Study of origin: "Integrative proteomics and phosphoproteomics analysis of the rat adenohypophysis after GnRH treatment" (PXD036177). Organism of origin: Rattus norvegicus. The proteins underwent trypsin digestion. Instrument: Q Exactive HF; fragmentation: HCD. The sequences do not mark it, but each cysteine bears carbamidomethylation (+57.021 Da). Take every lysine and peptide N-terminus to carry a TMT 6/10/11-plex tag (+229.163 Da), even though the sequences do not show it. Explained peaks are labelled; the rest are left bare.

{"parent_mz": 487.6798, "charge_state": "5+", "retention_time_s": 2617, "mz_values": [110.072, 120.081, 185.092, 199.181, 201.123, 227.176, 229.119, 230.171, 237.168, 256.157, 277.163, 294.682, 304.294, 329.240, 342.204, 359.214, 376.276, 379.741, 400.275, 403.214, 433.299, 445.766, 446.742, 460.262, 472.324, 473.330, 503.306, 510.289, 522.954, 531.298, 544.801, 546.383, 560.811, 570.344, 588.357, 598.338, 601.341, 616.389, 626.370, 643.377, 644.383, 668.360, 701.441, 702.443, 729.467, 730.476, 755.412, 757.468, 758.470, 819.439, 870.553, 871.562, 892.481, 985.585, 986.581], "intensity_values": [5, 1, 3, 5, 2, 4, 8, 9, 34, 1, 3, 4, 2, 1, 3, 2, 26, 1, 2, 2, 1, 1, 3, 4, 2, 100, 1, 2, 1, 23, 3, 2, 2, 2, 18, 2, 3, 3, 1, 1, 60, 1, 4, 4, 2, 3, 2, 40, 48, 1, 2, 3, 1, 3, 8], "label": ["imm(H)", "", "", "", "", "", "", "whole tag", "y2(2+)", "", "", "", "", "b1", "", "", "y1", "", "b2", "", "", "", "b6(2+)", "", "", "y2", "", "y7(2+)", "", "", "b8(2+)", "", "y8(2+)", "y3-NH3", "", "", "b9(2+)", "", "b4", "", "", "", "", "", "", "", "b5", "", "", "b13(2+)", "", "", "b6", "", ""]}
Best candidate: VAPEEHPVLLTEAPLNPK with a sodium ion in place of a proton (+21.982 Da); the site is not settled
Reliability: fairly confident